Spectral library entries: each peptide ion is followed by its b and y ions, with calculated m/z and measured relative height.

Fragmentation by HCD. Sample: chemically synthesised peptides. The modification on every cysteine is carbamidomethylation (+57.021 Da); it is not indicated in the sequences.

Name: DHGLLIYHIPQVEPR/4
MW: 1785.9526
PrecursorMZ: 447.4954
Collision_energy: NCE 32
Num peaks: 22
136.589 3 y2 2+
175.119 23 y1
253.093 23 b2
272.172 100 y2
310.115 27 b3
325.187 3 b6 2+
401.214 20 y3
423.199 35 b4
475.248 35 b8 2+
500.283 26 y4
531.790 23 b9 2+
536.283 32 b5
538.288 3 b14 3+
569.804 2 y9 2+
580.317 3 b10 2+
644.346 8 b11 2+
649.367 9 b6
725.394 20 y6
812.430 15 b7
838.478 3 y7
949.489 9 b8
1062.573 10 b9

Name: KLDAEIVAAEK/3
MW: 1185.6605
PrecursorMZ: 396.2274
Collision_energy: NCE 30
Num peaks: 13
147.113 37 y1
209.618 2 y4 2+
242.186 2 b2
259.153 6 y5 2+
276.155 25 y2
347.193 36 y3
357.213 8 b3
418.230 100 y4
428.250 14 b4
517.298 48 y5
557.293 61 b5
630.382 9 y6
670.377 45 b6

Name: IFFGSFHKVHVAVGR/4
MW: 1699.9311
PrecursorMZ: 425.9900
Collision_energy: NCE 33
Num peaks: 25
175.119 42 y1
232.140 13 y2
261.160 12 b2
319.690 19 y6 2+
331.209 20 y3
334.870 5 y9 3+
369.224 3 y7 2+
383.893 9 y10 3+
402.246 81 y4
412.904 13 y11 3+
431.911 31 y12 3+
433.272 16 y8 2+
480.933 36 y13 3+
501.314 61 y5
501.801 54 y9 2+
532.290 7 b9 2+
575.336 19 y10 2+
618.852 19 y11 2+
638.373 77 y6
647.362 100 y12 2+
720.897 39 y13 2+
737.442 65 y7
794.431 4 y14 2+
865.537 38 y8
1002.596 8 y9

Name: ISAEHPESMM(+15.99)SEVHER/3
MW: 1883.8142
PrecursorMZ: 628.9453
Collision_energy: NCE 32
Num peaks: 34
175.119 23 y1
201.123 19 b2
221.114 14 y3 2+
270.648 9 y4 2+
304.162 12 y2
378.685 8 y6 2+
401.203 4 b4
441.220 45 y3
452.203 11 y7 2+
491.719 4 b9 2+
517.723 4 y8 2+
538.262 23 b5
540.289 41 y4
561.239 7 y9 2+
565.236 4 b10 2+
608.752 2 b11 2+
625.761 4 y10 2+
669.331 20 y5
674.287 68 y11 2+
742.816 31 y12 2+
756.363 61 y6
764.357 5 b7
807.338 7 y13 2+
842.856 32 y14 2+
851.389 14 b8
886.372 100 y15 2+
903.399 14 y7
982.430 16 b9
1034.439 3 y8
1121.471 9 y9
1129.465 5 b10
1216.497 3 b11
1250.514 3 y10
1347.567 31 y11

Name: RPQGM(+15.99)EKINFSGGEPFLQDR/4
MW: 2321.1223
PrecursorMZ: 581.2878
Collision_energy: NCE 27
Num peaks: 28
175.119 5 y1
254.161 4 b2
266.148 3 y4 2+
290.146 5 y2
382.220 2 b3
388.208 100 y6 2+
418.204 23 y3
435.552 1 b11 3+
473.566 2 b13 3+
516.581 1 b14 3+
531.289 43 y4
535.774 6 b9 2+
548.931 4 b15 3+
586.277 3 b5
609.308 8 b10 2+
652.824 9 b11 2+
678.357 28 y5
681.335 9 b12 2+
709.846 23 b13 2+
715.319 4 b6
774.367 68 b14 2+
775.410 68 y6
822.894 2 b15 2+
843.414 2 b7
896.428 10 b16 2+
904.452 1 y7
956.498 2 b8
1018.495 2 y9

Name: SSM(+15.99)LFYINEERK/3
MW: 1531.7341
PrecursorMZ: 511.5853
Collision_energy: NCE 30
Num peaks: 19
147.113 10 y1
175.071 24 b2
303.214 8 y2
322.107 17 b3
338.175 11 y5 2+
394.717 16 y6 2+
432.257 16 y3
435.191 8 b4
476.248 41 y7 2+
549.783 75 y8 2+
561.299 27 y4
582.259 11 b5
606.325 76 y9 2+
675.342 100 y5
679.842 39 y10 2+
723.358 11 y11 2+
788.426 55 y6
951.489 53 y7
1098.558 25 y8